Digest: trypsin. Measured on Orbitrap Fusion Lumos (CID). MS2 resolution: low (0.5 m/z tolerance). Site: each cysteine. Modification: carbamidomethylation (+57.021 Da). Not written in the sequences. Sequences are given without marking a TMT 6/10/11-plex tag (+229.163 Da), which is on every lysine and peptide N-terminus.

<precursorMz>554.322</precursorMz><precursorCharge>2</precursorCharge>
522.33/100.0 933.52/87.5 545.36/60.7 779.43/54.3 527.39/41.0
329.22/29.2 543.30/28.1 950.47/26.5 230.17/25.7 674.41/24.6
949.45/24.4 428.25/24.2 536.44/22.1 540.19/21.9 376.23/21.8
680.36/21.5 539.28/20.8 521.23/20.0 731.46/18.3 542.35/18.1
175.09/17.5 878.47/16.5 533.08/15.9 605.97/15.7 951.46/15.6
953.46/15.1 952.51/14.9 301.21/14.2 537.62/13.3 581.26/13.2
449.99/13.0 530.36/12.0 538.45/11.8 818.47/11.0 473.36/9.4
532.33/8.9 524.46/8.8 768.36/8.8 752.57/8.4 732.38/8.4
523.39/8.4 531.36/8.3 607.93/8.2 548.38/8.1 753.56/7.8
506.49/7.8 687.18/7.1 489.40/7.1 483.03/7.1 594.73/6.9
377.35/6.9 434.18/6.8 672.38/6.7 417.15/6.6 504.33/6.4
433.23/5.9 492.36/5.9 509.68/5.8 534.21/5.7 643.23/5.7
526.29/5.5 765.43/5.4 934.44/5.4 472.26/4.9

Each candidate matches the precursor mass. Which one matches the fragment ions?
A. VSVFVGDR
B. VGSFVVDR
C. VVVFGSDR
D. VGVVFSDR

Answer: C

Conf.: 99%
Annotated peaks:
- 175.09: y1
- 434.18: y4
- 581.26: y5
- 680.36: y6
- 779.43: y7
- 329.22: b1
- 428.25: b2
- 527.39: b3
- 674.41: b4
- 731.46: b5
- 818.47: b6
- 933.52: b7
- 417.15: y4-NH3
- 301.21: a1
- 545.36: precursor-H2O^2+
- 732.38: b5 isotope
- 934.44: b7 isotope